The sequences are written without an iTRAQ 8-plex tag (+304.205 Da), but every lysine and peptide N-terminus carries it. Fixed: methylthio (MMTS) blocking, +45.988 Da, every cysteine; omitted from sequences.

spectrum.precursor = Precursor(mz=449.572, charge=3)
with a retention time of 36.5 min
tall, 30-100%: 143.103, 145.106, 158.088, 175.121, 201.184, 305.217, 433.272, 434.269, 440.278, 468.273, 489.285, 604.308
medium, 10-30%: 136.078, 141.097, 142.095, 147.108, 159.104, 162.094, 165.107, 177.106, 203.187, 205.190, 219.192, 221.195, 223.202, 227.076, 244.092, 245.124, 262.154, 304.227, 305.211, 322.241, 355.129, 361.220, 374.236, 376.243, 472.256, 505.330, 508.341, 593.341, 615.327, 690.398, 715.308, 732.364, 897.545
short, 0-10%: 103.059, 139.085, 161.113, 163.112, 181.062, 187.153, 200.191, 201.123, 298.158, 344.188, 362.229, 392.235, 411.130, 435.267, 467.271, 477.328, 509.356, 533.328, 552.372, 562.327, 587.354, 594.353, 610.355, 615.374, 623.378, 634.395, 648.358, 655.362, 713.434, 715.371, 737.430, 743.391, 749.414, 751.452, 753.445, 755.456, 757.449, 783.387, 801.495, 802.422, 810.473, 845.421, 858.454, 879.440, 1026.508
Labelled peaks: 175.121 = y1 +R, 262.154 = y2 +S, 361.220 = y3 +V, 489.285 = y4 +Q, 604.308 = y5 +D, 732.364 = y6 +Q, 879.440 = y7 +F, 468.273 = b1 +Y, 743.391 = b3 +FQ, 245.124 = y2-NH3, 344.188 = y3-NH3, 472.256 = y4-NH3, 440.278 = a1, 587.354 = a2, 136.078 = imm Y, 305.211 = cleaved tag
Potential peptides:
1) YFQDQVSR (confidence 99%)
Mods: only the fixed ones | Chemical formula: C53[13C]7H91N16[15N]O18 | Matched intensity: 30% | Backbone bonds with an ion: 7 of 7 | From protein: Apolipoprotein L2 (APOL2, Q9BQE5) | Residues: 15-22 | Measured neutral mass: 1345.694 Da | Residues whose order the peaks leave open: none

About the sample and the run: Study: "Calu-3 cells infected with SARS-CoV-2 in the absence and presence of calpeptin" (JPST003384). The sample originates from Homo sapiens. The sample: strain: Calu-3; material: cells. The peptides result from digestion with trypsin. Note that the instrument was TripleTOF 5600.